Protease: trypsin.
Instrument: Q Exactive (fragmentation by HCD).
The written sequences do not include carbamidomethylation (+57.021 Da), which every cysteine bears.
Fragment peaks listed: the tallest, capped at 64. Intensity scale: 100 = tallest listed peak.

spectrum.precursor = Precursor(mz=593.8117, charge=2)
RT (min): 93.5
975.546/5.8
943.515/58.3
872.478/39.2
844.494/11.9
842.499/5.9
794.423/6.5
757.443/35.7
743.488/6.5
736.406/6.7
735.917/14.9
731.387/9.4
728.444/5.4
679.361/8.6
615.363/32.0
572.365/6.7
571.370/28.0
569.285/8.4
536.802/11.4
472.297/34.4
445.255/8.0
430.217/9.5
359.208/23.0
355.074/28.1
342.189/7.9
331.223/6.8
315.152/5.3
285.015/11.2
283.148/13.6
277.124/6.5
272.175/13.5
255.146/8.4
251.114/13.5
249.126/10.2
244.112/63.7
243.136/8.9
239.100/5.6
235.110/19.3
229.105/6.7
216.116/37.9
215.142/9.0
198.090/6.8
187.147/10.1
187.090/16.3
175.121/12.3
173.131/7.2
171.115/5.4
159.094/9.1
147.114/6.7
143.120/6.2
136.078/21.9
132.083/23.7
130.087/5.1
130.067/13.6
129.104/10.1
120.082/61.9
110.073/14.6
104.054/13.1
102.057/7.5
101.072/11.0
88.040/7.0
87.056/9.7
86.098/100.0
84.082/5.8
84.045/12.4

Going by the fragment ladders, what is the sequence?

Precursor (2+) at m/z 593.8117: neutral mass 1185.609 Da.

Reading from the C-terminal end, the y series starts at water plus a proton (19.018):
y1 175.121: +156.103 = R
y2 272.175: +97.054 = P
y3 359.208: +87.033 = S
y4 472.297: +113.089 = L/I
y5 571.370: +99.073 = V
y6 757.443: +186.073 = W
y7 872.478: +115.035 = D
y8 943.515: +71.037 = A
Mass difference, last y ion to MH+: 243.10 = a mass that would fit D + Q, or E + N, or G + W

b ions, from the N-terminus, starting at a proton (1.007):
b2 244.112: +243.105 = a mass that would fit D + K, or D + Q, or E + N, or G + W
b3 315.152: +71.040 = A

Putting the steps together: [243.105 Da]ADWVLSPR. This is not a full sequence. Leu and Ile weigh the same, so both are written L.

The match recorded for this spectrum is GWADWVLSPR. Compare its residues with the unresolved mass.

Gap 243.105 -> GW (243.101)
Peptide mass: 1185.593 Da (calculated).

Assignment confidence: 99%
Peak identities: 86.098 imm. L/I, 88.040 imm. D, 159.094 imm. W, 175.121 y1, 216.116 a2, 244.112 b2, 255.146 y2-NH3, 272.175 y2, 315.152 b3, 359.208 y3, 472.297 y4, 571.370 y5, 757.443 y6, 872.478 y7, 943.515 y8